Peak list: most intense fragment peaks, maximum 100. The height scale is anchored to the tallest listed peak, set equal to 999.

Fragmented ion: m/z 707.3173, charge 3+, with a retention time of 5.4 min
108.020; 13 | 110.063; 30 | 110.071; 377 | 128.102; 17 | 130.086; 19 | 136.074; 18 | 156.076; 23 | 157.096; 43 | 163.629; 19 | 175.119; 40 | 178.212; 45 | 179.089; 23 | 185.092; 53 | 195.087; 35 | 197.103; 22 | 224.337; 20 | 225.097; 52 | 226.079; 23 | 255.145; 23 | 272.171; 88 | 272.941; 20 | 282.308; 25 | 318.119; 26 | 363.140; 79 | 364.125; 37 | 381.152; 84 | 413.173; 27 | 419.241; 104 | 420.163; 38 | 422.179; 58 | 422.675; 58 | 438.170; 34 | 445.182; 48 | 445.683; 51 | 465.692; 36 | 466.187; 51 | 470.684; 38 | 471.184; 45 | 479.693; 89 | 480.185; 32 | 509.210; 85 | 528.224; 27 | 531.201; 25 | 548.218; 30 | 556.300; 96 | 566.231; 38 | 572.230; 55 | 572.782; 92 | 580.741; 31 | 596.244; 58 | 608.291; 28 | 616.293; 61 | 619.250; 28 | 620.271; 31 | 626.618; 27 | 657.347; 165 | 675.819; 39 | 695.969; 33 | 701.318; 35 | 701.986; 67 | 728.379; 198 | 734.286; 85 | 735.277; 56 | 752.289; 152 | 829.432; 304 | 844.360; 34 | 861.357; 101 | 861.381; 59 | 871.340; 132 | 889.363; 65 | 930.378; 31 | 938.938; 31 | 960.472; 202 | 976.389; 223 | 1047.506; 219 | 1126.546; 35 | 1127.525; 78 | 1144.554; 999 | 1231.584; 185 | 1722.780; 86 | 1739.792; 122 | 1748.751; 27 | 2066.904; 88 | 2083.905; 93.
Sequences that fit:
#1 ENHGQADHSPSMTATHFPR, 99%
Mods: none
Chemical formula: C88H130N30O30S
Calculated mass: 2118.9290 Da
Precursor error: +0.5 ppm
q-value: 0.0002
Residues the ladder does not order: E1-N2, A6-D7
Peak annotations: y1 at 175.12 | y2 at 272.17 | y3 at 419.24 | y4 at 556.30 | y5 at 657.35 | y6 at 728.38 | y7 at 829.43 | y8 at 960.47 | y9 at 1047.51 | y10 at 1144.55 | y10 2+ at 572.78 | y11 at 1231.58 | y11 2+ at 616.29 | y16 at 1739.79 | y17 2+ at 938.94 | b3 at 381.15 | b4 at 438.17 | b5 at 566.23 | b7 at 752.29 | b8 at 889.36 | b8 2+ at 445.18 | b9 at 976.39 | b11 2+ at 580.74 | y2-NH3 at 255.15 | y10-H2O at 1126.55 | y10-NH3 at 1127.53 | y12-H2O 2+ at 675.82 | y16-NH3 at 1722.78 | b2-H2O at 226.08 | b3-H2O at 363.14 | b3-NH3 at 364.13 | b4-H2O at 420.16 | b5-H2O at 548.22 | b6-H2O at 619.25 | b7-H2O at 734.29 | b7-NH3 at 735.28 | b8-H2O at 871.34 | b9-H2O 2+ at 479.69 | b9-NH3 2+ at 480.19 | b10-H2O 2+ at 528.22 | b11-NH3 2+ at 572.23 | a8 at 861.36 | precursor-H2O 3+ at 701.32 | internal SP-CO at 157.10 | internal SP at 185.09 | internal HG at 195.09 | internal HS-CO at 197.10 | internal HS at 225.10 | imm(H) at 110.07 | b8 2+ 13C at 445.68

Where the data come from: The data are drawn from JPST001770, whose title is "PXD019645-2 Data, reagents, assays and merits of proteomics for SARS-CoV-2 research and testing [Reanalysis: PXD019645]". Protein digestion was performed with trypsin. Spectra were acquired on Orbitrap Fusion Lumos.